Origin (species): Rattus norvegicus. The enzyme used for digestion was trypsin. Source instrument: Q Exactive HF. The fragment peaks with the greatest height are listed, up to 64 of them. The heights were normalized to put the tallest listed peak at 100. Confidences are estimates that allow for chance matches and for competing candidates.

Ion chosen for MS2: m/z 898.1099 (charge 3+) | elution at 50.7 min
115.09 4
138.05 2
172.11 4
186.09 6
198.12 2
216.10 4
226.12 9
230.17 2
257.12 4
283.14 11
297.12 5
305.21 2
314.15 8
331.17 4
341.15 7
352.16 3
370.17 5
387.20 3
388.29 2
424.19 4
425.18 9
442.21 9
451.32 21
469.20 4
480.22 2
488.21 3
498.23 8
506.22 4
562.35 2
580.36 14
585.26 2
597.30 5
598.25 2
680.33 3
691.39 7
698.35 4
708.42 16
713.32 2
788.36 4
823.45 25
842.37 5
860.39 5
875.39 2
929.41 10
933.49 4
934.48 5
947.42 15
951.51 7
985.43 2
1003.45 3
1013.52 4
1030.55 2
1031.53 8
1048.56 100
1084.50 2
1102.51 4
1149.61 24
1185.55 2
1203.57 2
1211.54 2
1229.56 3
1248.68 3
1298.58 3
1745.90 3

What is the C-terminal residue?
K, lysine.

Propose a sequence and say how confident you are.
QGAGQPSSFSPGQSQVTPQDQEK(+304.21)
Conf.: secure

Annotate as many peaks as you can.
y6 1048.56; y4 823.45; y7 1149.61; y1 451.32; y3 708.42; b10 947.42; y2 580.36; internal GQP 283.14; b10-H2O 929.41; b5 442.21; internal QP 226.12; b5-NH3 425.18; y6-NH3 1031.53; internal PGQSQ 498.23; b4 314.15; y5 951.51; internal PQD 341.15; y3-NH3 691.39; b2 186.09; internal GQPS 370.17; internal PGQSQV 597.30; b4-NH3 297.12; b9 860.39; y5-NH3 934.48; b9-H2O 842.37; internal QS 216.10; internal PQDQ 469.20; b3 257.12; y5-H2O 933.49; b5-H2O 424.19; internal PSSFS 506.22; b14-H2O 1298.58; y8 1248.68; b13 1229.56; y13 1745.90; internal PQDQE 598.25; b8 713.32; tag ion 305.21; internal QP-CO 198.12; b13-H2O 1211.54; y2-H2O 562.35; y6-H2O 1030.55

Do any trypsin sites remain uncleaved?
It has none.